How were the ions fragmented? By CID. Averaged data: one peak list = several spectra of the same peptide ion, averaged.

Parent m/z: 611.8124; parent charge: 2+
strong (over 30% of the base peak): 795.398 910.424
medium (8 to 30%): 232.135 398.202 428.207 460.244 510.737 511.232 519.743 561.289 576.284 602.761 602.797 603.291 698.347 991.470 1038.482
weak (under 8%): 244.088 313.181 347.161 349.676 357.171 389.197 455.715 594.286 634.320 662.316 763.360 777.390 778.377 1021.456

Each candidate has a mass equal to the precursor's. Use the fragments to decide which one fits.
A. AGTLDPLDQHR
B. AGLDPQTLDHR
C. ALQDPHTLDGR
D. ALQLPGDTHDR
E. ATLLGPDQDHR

C - ALQDPHTLDGR. Matches among the b and y ions: 1 for A, 2 for B, 18 for C, 6 for D and 1 for E.

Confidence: 99%
Assignments: 232.135: y2, 244.088: internal-QD, 313.181: b3, 347.161: y3, 349.676: y6++, 357.171: internal-LQD, 389.197: y7-H2O++, 398.202: y7++, 428.207: b4, 455.715: y8++, 460.244: y4, 510.737: y9-H2O++, 511.232: y9-NH3++, 519.743: y9++, 561.289: y5, 576.284: y10++, 602.797: precursor-H2O++, 603.291: precursor-NH3++, 634.320: a6, 662.316: b6, 698.347: y6, 763.360: b7, 777.390: y7-H2O, 778.377: y7-NH3, 795.398: y7, 910.424: y8, 991.470: b9, 1021.456: y9-NH3, 1038.482: y9